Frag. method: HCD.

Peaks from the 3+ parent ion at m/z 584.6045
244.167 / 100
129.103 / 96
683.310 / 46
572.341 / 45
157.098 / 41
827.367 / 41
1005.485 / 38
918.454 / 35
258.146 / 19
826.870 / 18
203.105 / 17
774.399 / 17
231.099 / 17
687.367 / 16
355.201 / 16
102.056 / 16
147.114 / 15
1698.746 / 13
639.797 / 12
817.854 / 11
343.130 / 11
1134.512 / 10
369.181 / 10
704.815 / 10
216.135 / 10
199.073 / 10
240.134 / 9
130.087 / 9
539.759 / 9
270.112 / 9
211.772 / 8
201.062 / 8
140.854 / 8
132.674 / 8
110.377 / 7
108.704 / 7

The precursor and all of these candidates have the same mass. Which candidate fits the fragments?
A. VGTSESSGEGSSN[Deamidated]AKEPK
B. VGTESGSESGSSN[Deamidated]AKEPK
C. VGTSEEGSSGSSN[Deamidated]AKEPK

Which one? B, VGTESGSESGSSN[Deamidated]AKEPK.

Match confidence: 99%
Ion assignments: 147.114 [y1] | 244.167 [y2] | 572.341 [y5] | 687.367 [y6] | 774.399 [y7] | 918.454 [y9] | 1005.485 [y10] | 1134.512 [y11] | 639.797 [y13 2+] | 683.310 [y14 2+] | 826.870 [y17 2+] | 157.098 [b2] | 258.146 [b3] | 130.087 [y1-NH3] | 355.201 [y3-H2O] | 817.854 [y17-H2O 2+] | 240.134 [b3-H2O] | 369.181 [b4-H2O] | 129.103 [a2] | 203.105 [int(TE-CO)] | 231.099 [int(TE)] | 102.056 [Imm-E]